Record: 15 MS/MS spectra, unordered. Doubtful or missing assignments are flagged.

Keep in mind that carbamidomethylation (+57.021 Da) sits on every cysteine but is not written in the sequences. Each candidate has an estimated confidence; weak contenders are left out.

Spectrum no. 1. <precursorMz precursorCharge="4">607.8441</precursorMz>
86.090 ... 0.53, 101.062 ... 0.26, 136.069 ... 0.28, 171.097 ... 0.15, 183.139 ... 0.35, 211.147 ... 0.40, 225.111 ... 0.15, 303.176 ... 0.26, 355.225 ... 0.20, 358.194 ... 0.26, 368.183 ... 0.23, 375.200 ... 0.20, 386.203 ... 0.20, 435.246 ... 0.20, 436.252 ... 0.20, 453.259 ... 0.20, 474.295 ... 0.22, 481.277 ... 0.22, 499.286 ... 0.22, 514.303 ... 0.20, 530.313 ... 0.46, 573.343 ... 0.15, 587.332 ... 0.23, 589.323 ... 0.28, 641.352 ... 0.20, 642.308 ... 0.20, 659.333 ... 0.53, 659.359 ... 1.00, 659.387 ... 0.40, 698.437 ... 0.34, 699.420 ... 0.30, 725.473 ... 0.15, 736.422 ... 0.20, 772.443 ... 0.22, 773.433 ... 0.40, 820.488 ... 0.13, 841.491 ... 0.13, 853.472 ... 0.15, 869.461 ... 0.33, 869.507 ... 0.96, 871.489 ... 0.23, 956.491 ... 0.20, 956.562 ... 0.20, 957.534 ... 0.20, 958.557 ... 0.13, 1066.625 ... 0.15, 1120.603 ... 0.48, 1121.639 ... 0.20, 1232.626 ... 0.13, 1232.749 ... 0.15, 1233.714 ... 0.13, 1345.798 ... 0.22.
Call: GLNTIPLFVQLLYSPIENIQR - 90%
Precursor error: -2.2 ppm
Cleavages seen: 7 of 20
Interpreted peaks: 303.176: y2; 386.203: b4; 435.246: y7(2+); 481.277: b5-H2O; 499.286: b5; 530.313: y4; 659.359: y5; 772.443: y6

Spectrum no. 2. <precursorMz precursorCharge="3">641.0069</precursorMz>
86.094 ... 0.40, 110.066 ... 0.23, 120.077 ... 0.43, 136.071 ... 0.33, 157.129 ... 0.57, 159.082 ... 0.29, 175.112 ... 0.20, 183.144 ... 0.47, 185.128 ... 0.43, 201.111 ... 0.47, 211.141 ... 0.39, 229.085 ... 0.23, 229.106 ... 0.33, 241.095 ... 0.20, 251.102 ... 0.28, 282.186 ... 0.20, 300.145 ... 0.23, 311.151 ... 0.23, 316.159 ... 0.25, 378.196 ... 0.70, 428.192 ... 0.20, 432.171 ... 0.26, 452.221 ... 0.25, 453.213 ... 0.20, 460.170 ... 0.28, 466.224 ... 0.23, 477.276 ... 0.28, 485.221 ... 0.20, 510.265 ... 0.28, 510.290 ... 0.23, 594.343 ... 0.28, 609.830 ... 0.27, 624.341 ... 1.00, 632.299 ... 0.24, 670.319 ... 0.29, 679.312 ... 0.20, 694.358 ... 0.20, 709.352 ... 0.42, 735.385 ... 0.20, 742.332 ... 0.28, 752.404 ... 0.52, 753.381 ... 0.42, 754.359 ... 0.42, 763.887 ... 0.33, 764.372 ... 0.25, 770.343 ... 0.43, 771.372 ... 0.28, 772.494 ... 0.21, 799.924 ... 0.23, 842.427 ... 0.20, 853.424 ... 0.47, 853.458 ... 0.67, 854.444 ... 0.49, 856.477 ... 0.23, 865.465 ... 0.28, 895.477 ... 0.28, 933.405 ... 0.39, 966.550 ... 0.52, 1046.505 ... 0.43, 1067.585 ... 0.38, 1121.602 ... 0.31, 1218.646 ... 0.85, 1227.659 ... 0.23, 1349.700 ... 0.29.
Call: ALPLPMACTLTQFVSGSK - 90%
Precursor error: +7.3 ppm
Cleavages seen: 10 of 17
Interpreted peaks: 86.094: imm. L/I; 185.128: b2; 282.186: b3; 378.196: y4; 477.276: y5; 624.341: y6; 735.385: y7-NH3; 752.404: y7; 763.887: y14(2+); 853.458: y8; 854.444: b8; 966.550: y9; 1067.585: y10

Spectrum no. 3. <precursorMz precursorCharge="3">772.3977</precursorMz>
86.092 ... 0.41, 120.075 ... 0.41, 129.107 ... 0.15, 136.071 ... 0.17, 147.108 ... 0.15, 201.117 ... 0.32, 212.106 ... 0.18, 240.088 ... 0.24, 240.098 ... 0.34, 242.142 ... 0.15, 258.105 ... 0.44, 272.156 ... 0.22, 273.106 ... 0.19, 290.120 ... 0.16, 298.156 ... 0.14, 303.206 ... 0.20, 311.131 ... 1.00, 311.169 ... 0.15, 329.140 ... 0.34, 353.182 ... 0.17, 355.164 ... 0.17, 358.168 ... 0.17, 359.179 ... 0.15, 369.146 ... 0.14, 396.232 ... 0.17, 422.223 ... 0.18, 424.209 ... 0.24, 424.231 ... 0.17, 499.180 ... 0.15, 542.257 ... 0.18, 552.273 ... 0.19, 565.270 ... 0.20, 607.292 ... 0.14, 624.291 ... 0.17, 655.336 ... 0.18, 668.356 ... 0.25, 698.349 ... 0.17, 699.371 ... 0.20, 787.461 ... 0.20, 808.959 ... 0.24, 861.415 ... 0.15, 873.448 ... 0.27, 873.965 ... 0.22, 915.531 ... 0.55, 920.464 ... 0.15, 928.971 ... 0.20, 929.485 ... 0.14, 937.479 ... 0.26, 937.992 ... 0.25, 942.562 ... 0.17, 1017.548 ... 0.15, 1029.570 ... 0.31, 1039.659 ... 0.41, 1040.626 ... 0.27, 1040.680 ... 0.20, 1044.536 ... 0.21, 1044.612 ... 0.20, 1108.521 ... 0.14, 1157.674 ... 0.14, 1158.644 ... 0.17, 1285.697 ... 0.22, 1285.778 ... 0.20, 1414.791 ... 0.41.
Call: EQALQEAMEQLEQLELERK - 90%
Precursor error: +10.3 ppm
Cleavages seen: 8 of 18
Interpreted peaks: 240.098: b2-H2O; 258.105: b2; 311.131: b3-H2O; 329.140: b3; 552.273: b5-H2O; 699.371: y11-NH3(2+); 787.461: y6; 873.448: y14(2+); 915.531: y7; 928.971: y15-NH3(2+); 937.479: y15(2+); 1157.674: y9; 1285.697: y10

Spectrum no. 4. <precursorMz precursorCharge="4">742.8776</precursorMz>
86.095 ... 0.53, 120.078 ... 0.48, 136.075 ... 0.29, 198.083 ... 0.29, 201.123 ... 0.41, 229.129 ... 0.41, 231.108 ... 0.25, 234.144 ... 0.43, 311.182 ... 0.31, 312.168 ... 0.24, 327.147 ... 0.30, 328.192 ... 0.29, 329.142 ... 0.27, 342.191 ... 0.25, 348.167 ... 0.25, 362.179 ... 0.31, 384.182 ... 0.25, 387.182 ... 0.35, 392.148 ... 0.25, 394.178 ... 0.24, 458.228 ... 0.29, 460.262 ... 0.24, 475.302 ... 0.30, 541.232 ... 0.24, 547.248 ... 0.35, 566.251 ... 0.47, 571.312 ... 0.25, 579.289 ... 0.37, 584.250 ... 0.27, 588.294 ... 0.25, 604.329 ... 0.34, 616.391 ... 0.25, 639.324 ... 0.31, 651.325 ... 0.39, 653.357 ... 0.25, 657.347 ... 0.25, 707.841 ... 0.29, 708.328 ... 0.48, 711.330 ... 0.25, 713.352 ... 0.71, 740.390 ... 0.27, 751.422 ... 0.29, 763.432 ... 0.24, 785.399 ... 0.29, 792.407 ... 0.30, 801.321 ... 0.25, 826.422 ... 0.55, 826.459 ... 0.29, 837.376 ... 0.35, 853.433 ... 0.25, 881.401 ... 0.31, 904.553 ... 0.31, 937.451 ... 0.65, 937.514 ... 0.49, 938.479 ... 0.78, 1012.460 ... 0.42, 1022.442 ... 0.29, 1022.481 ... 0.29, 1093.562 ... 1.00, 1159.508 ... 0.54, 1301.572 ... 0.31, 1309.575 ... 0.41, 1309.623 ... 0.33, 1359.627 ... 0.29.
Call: MKFDVFEDFISPTTAAQTLLFTACSK - 90%
Precursor error: +14.0 ppm
Cleavages seen: 7 of 25
Interpreted peaks: 86.095: imm. L/I; 120.078: imm. F; 234.144: y2; 348.167: y6-H2O(2+); 394.178: y3; 566.251: y5; 826.422: y7; 1012.460: b8; 1159.508: b9; 1359.627: b11

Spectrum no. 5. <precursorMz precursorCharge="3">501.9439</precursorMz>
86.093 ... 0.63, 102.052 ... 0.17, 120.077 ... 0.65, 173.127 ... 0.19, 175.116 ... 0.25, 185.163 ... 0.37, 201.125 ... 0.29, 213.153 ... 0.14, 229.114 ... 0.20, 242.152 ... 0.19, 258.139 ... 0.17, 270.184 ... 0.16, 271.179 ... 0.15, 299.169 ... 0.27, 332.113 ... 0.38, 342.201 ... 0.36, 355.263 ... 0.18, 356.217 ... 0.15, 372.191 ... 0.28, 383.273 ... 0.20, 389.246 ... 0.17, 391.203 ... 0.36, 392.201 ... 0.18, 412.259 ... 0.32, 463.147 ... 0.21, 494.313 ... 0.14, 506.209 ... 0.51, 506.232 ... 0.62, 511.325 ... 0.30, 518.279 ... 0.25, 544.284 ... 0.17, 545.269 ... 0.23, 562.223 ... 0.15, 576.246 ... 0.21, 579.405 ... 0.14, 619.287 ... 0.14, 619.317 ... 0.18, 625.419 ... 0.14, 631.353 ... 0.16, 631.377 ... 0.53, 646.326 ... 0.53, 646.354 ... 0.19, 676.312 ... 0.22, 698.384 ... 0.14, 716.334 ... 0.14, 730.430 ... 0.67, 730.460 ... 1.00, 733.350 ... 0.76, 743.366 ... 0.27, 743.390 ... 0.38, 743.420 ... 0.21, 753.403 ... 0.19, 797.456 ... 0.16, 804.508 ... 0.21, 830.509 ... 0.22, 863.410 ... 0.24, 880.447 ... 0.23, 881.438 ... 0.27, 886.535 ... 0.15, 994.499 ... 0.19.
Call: VIGLQIFNIDTDR - 90%
Precursor error: +0.4 ppm
Cleavages seen: 6 of 12
Interpreted peaks: 175.116: y1; 185.163: a2; 270.184: b3; 383.273: b4; 511.325: b5; 646.326: y11(2+); 716.334: y6-NH3; 733.350: y6

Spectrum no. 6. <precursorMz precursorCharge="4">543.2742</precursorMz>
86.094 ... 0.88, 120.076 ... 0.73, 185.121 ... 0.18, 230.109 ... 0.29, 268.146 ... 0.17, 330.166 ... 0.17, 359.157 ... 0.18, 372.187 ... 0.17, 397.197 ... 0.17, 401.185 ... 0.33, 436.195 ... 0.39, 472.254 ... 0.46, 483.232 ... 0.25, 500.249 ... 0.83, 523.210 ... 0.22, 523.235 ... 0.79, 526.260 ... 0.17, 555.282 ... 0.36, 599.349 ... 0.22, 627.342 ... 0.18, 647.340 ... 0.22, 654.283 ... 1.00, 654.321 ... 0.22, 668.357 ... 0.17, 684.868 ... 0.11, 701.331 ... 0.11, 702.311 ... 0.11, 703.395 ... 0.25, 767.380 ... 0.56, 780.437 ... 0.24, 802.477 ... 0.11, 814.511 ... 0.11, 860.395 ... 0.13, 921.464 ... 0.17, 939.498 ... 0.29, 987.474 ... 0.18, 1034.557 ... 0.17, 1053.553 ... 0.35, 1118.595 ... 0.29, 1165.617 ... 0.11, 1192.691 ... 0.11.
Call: TQGNVFATDAILATLMSCTR - 90%
Precursor error: +5.5 ppm
Cleavages seen: 6 of 19
Interpreted peaks: 86.094: imm. L/I; 359.157: ATDA internal; 401.185: b4; 436.195: y3; 472.254: a5; 483.232: b5-NH3; 500.249: b5; 523.235: y4; 654.283: y5; 701.331: b7-NH3; 987.474: b10-H2O; 1165.617: y10

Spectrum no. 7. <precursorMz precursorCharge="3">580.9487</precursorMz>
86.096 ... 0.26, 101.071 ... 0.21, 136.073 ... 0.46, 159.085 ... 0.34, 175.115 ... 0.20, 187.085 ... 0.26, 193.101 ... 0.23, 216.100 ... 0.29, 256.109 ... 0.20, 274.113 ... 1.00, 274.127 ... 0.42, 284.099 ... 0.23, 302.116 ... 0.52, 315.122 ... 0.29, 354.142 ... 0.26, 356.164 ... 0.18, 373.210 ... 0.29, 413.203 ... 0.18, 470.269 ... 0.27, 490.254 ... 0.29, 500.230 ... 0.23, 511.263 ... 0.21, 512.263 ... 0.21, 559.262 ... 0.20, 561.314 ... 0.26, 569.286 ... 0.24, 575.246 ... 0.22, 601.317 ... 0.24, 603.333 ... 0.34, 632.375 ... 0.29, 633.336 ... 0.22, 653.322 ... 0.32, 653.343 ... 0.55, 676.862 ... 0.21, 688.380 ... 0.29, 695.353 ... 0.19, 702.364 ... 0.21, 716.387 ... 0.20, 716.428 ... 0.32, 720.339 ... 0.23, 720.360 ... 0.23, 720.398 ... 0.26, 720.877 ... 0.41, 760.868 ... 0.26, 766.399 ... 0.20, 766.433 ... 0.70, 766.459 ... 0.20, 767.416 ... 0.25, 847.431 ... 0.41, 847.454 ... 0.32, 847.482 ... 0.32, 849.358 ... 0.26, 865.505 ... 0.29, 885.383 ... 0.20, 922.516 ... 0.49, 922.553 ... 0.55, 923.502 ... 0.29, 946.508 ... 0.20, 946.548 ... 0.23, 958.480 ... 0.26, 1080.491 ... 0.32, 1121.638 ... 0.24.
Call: DWSSGSAQGVIAAAQHR - 99%
Precursor error: -5.6 ppm
Cleavages seen: 9 of 16
Interpreted peaks: 86.096: imm. L/I; 101.071: imm. Q; 216.100: GSA internal; 284.099: b2-H2O; 302.116: b2; 511.263: y4; 561.314: y11(2+); 633.336: y13(2+); 653.343: y6; 676.862: y14(2+); 720.360: y15(2+); 766.433: y7; 865.505: y8; 922.516: y9; 1121.638: y11

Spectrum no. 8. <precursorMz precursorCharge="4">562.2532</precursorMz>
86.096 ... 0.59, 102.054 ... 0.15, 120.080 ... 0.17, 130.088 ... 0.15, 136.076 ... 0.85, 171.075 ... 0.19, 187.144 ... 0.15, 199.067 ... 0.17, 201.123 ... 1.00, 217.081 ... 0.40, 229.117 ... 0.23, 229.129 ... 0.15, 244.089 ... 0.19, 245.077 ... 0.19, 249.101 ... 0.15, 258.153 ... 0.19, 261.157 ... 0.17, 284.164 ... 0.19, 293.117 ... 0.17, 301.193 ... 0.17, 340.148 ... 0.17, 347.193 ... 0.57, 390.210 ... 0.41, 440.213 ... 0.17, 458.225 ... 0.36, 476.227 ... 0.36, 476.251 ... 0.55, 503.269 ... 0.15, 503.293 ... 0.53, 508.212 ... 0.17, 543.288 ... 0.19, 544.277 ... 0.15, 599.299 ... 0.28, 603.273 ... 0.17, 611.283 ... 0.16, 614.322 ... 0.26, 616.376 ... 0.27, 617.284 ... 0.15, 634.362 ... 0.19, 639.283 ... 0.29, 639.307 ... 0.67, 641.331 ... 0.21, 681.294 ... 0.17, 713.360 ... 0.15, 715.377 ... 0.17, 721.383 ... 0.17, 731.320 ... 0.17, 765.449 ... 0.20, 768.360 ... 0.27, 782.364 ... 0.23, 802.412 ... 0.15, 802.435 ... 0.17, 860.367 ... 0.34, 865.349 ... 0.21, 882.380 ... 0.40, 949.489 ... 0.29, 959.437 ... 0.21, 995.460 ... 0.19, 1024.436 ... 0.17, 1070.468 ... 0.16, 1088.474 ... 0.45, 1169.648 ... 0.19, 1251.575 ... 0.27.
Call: DLTDEEKQEYLNEYEAEK - 90%
Precursor error: -3.3 ppm
Cleavages seen: 8 of 17
Interpreted peaks: 86.096: imm. L/I; 102.054: imm. E; 130.088: y1-NH3; 136.076: imm. Y; 201.123: a2; 229.117: b2; 347.193: y3; 458.225: y4-H2O; 476.227: y4; 639.307: y5; 731.320: b12-NH3(2+); 865.349: y7-NH3; 882.380: y7; 959.437: b8; 995.460: y8; 1070.468: b9-H2O; 1088.474: b9

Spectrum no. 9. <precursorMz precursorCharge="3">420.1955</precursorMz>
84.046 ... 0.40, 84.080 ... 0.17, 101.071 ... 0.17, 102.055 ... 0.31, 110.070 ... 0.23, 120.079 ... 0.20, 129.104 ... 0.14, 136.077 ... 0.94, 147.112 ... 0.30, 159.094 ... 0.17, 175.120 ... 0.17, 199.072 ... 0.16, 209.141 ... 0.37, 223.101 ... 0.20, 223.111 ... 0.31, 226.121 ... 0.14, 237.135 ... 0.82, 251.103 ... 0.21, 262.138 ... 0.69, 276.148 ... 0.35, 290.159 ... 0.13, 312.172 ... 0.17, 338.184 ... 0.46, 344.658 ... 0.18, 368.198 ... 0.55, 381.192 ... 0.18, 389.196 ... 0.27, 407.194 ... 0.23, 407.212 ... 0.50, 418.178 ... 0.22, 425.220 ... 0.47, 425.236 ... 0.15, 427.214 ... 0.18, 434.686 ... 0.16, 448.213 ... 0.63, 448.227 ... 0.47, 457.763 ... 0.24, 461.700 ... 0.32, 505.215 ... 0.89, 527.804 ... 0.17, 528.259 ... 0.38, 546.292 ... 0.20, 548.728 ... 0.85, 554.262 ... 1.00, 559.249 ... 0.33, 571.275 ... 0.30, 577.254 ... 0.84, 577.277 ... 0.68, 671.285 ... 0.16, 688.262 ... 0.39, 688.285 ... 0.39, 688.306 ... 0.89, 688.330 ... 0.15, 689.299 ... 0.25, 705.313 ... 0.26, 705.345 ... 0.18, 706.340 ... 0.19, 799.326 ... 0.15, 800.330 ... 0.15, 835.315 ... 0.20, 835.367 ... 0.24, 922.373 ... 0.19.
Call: HVTSEQEWDK - 99%
Precursor error: +1.7 ppm
Cleavages seen: 8 of 9
Interpreted peaks: 84.080: imm. K-NH3; 101.071: imm. Q; 102.055: imm. E; 110.070: imm. H; 147.112: y1; 159.094: imm. W; 209.141: a2; 237.135: b2; 262.138: y2; 338.184: b3; 407.212: b4-H2O; 425.220: b4; 448.213: y3; 554.262: b5; 559.249: y4-H2O; 577.254: y4; 688.285: y5-NH3; 705.313: y5

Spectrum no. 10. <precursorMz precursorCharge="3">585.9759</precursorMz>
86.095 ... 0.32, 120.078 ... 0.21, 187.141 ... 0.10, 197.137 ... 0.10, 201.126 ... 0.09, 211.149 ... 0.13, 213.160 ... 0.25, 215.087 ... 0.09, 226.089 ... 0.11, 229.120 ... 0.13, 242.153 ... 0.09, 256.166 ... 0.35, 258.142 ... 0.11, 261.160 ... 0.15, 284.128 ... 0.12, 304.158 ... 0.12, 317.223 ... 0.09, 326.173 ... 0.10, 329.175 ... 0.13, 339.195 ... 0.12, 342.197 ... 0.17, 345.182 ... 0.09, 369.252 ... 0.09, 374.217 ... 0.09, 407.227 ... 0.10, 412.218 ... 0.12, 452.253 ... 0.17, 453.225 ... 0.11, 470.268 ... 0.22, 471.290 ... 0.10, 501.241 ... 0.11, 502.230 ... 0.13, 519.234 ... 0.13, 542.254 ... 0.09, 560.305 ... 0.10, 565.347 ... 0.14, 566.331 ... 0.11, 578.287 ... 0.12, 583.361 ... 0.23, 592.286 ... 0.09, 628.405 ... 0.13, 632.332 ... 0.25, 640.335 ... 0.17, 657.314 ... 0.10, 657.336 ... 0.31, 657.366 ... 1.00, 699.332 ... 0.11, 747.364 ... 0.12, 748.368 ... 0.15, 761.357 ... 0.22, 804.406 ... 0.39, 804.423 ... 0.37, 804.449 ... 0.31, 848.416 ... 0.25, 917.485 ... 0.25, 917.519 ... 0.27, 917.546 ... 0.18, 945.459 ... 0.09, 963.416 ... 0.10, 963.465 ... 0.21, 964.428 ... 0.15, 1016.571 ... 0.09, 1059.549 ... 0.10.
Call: QLLDLPLDTDLENEK - 99%
Precursor error: +6.9 ppm
Cleavages seen: 8 of 14
Interpreted peaks: 86.095: imm. L/I; 242.153: b2; 258.142: y2-H2O; 452.253: b4-H2O; 470.268: b4; 501.241: y4-H2O; 502.230: y4-NH3; 519.234: y4; 565.347: b5-H2O; 566.331: b5-NH3; 578.287: y10-H2O(2+); 583.361: b5; 632.332: y5; 747.364: y6; 848.416: y7; 963.416: y8

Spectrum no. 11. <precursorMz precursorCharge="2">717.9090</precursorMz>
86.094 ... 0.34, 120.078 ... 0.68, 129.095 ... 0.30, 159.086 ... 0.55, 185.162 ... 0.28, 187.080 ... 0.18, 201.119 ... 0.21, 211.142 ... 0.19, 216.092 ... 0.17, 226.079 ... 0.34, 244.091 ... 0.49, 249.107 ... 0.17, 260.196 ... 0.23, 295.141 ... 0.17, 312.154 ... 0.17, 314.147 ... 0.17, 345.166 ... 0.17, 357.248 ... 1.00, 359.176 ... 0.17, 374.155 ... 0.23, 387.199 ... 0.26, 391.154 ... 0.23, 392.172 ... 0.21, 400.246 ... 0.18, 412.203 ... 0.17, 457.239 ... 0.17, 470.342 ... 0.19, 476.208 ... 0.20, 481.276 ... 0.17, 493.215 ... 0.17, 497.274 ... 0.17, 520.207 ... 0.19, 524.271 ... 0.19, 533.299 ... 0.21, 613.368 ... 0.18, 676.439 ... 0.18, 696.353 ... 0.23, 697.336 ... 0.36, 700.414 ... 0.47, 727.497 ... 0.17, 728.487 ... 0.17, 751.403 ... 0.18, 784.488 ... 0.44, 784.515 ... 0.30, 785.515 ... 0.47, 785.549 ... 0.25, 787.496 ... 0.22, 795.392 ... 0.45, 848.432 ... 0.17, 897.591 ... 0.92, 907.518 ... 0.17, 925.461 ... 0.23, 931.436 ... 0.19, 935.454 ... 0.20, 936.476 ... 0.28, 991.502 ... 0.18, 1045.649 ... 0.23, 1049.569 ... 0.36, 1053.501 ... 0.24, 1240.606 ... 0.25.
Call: ENFFLGGVTLPLK - 99%
Precursor error: +8.1 ppm
Cleavages seen: 7 of 12
Interpreted peaks: 86.094: imm. L/I; 226.079: b2-H2O; 244.091: b2; 260.196: y2; 357.248: y3; 391.154: b3; 470.342: y4; 784.488: y8; 897.591: y9

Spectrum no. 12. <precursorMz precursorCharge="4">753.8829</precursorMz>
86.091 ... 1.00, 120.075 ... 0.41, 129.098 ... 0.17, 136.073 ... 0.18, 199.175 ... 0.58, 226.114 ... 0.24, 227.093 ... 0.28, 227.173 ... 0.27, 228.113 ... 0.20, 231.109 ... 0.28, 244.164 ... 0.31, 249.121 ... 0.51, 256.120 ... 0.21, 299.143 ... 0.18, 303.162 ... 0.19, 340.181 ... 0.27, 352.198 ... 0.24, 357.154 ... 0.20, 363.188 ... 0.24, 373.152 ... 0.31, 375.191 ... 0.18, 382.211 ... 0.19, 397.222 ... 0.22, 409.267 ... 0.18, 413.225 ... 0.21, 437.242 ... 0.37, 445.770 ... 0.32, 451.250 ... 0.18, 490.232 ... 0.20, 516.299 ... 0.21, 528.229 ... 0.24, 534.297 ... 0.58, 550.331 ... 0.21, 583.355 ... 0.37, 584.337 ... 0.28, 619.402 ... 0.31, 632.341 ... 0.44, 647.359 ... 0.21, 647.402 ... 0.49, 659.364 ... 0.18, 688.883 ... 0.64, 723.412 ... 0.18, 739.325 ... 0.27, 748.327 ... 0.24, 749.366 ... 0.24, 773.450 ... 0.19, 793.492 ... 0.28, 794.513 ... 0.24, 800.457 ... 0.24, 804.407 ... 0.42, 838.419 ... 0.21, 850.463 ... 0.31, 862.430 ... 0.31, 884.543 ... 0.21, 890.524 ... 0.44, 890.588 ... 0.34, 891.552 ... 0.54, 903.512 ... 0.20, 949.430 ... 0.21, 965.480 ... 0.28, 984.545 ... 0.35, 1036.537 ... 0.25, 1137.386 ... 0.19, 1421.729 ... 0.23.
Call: LLLCDGCDDNYHIFCLLPPLPEIPK - 60%
Interpreted peaks: 227.173: b2; 244.164: y2; 445.770: y8(2+); 550.331: y10-NH3(2+); 583.355: y5; 749.366: precursor-H2O(4+); 793.492: y7; 890.524: y8

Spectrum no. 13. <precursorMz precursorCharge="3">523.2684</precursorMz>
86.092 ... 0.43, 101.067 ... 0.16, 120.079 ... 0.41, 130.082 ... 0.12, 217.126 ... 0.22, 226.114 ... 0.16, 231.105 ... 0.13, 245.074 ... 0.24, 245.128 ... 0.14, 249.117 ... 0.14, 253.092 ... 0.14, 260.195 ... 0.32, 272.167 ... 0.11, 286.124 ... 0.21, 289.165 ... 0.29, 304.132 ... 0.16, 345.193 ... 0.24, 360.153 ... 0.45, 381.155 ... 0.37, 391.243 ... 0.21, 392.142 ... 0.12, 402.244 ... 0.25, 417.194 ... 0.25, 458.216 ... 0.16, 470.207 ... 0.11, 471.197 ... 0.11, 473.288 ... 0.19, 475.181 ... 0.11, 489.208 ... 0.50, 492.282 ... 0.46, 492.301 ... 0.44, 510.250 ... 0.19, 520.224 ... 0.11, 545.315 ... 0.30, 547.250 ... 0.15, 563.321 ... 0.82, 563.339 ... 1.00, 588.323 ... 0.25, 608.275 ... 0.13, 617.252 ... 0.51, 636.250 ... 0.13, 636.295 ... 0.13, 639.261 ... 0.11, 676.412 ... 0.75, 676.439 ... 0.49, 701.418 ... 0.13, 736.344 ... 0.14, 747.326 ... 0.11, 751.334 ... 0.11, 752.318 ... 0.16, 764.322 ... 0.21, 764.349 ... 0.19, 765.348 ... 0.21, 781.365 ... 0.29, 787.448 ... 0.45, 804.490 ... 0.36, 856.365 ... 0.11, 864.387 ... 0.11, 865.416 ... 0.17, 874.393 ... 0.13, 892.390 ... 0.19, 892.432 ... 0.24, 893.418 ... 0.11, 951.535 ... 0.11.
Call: AGPFDEFQIATMLK - 99%
Precursor error: +5.2 ppm
Cleavages seen: 8 of 13
Interpreted peaks: 120.079: imm. F; 226.114: b3; 260.195: y2; 304.132: ATM internal; 360.153: PFD internal; 391.243: y3; 392.142: FDE internal; 470.207: b5-H2O; 492.282: y4; 545.315: y5-H2O; 563.321: y5; 617.252: b6; 676.412: y6; 764.322: b7; 787.448: y7-NH3; 864.387: a8; 892.390: b8; 951.535: y8

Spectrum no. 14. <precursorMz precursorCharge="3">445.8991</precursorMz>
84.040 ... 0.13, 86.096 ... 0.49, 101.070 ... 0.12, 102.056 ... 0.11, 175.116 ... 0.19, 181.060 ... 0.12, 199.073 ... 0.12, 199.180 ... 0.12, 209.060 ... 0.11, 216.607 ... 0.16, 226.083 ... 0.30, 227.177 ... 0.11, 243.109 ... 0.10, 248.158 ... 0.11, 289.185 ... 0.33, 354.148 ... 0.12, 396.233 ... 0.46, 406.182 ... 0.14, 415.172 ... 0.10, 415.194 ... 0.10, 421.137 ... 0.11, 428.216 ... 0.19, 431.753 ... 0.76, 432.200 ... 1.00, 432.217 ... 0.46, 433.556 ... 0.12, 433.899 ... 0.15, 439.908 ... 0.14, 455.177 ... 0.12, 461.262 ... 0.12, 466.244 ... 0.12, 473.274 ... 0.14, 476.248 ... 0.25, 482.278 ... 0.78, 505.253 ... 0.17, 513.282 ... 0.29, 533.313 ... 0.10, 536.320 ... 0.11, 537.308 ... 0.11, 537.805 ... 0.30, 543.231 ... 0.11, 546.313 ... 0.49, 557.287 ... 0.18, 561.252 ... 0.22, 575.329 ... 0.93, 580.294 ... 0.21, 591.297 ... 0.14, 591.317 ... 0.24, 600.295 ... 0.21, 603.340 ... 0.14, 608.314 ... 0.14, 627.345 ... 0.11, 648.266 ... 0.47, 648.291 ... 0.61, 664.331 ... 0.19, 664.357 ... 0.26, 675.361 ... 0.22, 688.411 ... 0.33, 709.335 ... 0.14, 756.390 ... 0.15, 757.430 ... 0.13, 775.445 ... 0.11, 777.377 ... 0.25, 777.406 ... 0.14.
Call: KFEAVLSEPCR - 99%
Precursor error: +7.6 ppm
Cleavages seen: 7 of 10
Interpreted peaks: 86.096: imm. L/I; 102.056: imm. E; 175.116: y1; 216.607: y3(2+); 415.172: y3-NH3; 432.200: y3; 466.244: y8(2+); 476.248: b4; 543.231: y4-H2O; 561.252: y4; 575.329: b5; 648.266: y5; 688.411: b6; 757.430: b7-H2O; 775.445: b7

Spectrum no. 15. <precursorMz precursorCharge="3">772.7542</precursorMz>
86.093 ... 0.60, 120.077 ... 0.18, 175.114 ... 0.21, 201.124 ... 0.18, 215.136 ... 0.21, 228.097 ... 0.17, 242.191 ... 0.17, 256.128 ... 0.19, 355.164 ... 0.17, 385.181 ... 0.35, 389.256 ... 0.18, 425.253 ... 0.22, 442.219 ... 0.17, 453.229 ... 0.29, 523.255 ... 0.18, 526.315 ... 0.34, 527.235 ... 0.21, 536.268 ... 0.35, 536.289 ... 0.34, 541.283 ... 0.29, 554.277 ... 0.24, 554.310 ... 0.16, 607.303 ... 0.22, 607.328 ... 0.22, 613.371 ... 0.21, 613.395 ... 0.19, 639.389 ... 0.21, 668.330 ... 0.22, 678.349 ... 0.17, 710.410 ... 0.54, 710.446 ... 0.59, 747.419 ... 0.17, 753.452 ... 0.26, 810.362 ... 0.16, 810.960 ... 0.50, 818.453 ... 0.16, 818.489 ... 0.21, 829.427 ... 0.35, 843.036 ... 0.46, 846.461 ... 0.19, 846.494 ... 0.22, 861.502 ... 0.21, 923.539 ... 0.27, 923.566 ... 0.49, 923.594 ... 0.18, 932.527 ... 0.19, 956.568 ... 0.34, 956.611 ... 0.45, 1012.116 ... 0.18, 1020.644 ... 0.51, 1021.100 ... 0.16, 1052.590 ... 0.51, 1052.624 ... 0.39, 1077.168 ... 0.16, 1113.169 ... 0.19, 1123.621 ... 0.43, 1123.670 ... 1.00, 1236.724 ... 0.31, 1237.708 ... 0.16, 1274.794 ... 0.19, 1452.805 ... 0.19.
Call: (-17.03)-QDLLTAAPASEIAEGLNLHTIR - 99%
Precursor error: +12.4 ppm
Cleavages seen: 11 of 21
Interpreted peaks: 256.128: PAS internal; 389.256: y3; 425.253: y7-NH3(2+); 453.229: b4; 526.315: y4; 536.268: b5-H2O; 554.277: b5; 607.303: b6-H2O; 639.389: y5; 678.349: b7-H2O; 846.461: y16(2+); 923.539: y8; 1052.590: y9; 1123.621: y10; 1236.724: y11; 1452.805: y13

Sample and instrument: Sample source (organism): Homo sapiens. Deep proteome profiling of a human induced pluripotent stem cell line by single-shot LC-MS/MS on a two-meter monolithic silica C18 capillary column without prefractionation. there are no experimental groups. The enzyme used for digestion was trypsin. MS instrument: TripleTOF 5600.